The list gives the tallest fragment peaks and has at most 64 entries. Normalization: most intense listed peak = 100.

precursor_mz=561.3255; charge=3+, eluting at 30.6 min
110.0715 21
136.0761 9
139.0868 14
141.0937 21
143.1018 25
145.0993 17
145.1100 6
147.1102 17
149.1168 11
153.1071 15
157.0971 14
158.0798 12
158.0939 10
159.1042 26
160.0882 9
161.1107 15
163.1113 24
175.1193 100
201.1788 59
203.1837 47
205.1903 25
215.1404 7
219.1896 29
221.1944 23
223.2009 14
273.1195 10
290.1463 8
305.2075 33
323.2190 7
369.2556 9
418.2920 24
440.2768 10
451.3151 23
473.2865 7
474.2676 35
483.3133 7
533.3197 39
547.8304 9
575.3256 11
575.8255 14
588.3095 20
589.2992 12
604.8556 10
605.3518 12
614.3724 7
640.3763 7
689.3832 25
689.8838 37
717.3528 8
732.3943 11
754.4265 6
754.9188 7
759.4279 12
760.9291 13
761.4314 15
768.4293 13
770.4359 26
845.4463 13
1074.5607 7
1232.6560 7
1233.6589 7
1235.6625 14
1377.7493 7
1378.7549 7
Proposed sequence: (itraq8)-LDK(itraq8)ENALDR
Estimated confidence: 60%
Other contenders: (itraq8)-LDK(itraq8)ENAIDR (prob. 40%)
I/L variants: identical fragment masses.
Fragment ions under the best match:
ion	m/z
y1-NH3	158.0939
y1	175.1193
y2-NH3	273.1195
y2	290.1463
b1	418.2920
y4	474.2676
b3++	483.3133
b2	533.3197
b4++	547.8304
y7++	575.3256
y7++ iso1	575.8255
y5	588.3095
b5++	604.8556
b5++ iso1	605.3518
b6++	640.3763
y6	717.3528
b8++	754.4265

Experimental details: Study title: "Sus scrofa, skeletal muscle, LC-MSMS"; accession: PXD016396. The biological material was derived from Sus scrofa domesticus. Sample conditions: run type: fraction series; strain: Duroc x Landrace x Large White crossbred; material: longissimus dorsi skeletal muscle; multiplexed diets: control (1.31% lysine), lysine deficiency (0.83% lysine), lysine rescue, pooled reference; fraction: 8. The protease used was trypsin. Instrument: Orbitrap Fusion, HCD.